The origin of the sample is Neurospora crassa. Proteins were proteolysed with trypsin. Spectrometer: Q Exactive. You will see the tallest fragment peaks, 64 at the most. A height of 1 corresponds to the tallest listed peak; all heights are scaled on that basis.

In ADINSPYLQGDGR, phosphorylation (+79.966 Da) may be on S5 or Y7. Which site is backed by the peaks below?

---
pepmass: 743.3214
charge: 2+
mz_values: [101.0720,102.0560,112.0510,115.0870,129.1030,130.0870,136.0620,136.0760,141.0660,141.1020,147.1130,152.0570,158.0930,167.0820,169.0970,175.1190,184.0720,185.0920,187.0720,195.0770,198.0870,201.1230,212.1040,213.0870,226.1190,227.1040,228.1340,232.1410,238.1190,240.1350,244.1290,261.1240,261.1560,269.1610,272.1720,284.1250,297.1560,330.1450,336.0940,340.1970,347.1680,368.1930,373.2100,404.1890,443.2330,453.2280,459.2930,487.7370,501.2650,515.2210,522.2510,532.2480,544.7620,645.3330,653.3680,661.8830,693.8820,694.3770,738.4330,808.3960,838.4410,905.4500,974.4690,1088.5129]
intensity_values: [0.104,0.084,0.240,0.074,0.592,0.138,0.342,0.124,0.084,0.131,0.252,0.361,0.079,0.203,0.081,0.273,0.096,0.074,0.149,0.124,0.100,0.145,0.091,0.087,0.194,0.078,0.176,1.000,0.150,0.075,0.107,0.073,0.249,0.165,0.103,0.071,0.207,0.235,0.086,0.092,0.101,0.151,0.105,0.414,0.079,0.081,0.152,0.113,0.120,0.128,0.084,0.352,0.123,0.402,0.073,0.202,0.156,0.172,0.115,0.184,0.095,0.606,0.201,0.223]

The site is S5, that is, ADINS[Phospho]PYLQGDGR. Placement on S5 fits y8(2+) at 453.2280, y7 at 808.3960 and y8 at 905.4500; placement on Y7 does not.

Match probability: 0.99
Interpreted peaks: y2 at 232.1410 | y8 at 905.4500 | y4 at 404.1890 | y6 at 645.3330 | y5 at 532.2480 | y1 at 175.1190 | y3-17 at 330.1450 | y10-98 at 1088.5129 | y9-98 at 974.4690 | y7 at 808.3960 | internal IN at 228.1340 | b2 at 187.0720 | y5-17 at 515.2210 | imm(Y) at 136.0760 | y10-98(2+) at 544.7620 | y9-98(2+) at 487.7370 | imm(Q) at 101.0720 | y3 at 347.1680 | y8(2+) at 453.2280 | y1-17 at 158.0930 | internal PY at 261.1240